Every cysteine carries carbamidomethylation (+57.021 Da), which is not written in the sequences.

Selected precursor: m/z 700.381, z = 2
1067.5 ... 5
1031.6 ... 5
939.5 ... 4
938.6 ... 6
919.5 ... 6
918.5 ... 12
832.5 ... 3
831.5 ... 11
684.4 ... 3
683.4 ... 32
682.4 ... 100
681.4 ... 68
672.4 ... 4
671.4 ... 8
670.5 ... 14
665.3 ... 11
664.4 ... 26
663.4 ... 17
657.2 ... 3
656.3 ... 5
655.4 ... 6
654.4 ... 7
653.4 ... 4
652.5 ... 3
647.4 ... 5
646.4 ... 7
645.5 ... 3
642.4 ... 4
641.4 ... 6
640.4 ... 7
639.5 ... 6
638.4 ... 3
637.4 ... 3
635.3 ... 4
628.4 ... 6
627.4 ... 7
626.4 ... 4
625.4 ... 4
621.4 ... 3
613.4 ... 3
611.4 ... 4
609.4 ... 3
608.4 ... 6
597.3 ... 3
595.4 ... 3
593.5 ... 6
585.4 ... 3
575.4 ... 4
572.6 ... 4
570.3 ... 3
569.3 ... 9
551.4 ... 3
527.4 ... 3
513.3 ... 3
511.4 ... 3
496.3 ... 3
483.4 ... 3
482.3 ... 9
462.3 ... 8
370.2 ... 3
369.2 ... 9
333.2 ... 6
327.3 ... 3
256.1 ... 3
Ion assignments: 333.2 -> y3 +ASR, 462.3 -> y4 +E, 575.4 -> y5 +L, 831.5 -> y8 +GAQ, 918.5 -> y9 +S, 1031.6 -> y10 +L, 256.1 -> b2 +(+27.99)-NL, 369.2 -> b3 +L, 482.3 -> b4 +L, 569.3 -> b5 +S, 626.4 -> b6 +G, 938.6 -> b9 +AQL, 551.4 -> b5-H2O, 608.4 -> b6-H2O, 370.2 -> b3 M+1, 483.4 -> b4 M+1, 570.3 -> b5 M+1, 832.5 -> y8 M+1, 919.5 -> y9 M+1, 939.5 -> b9 M+1
Match: (+27.99)-NLLLSGAQLEASR - low
Observed mass: 1398.747 Da

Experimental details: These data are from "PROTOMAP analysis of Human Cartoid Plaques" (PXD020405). Biological source: Homo sapiens. The sample: material: carotid atherosclerotic plaque tissue; clinical group: carotid atherosclerosis; method: SDS-PAGE in-gel tryptic digest, label-free LC-MS/MS; fraction: gel band 15. The peptides result from digestion with trypsin. Which fragmentation method? CID. Low-resolution MS/MS; allow 0.5 m/z on fragment masses.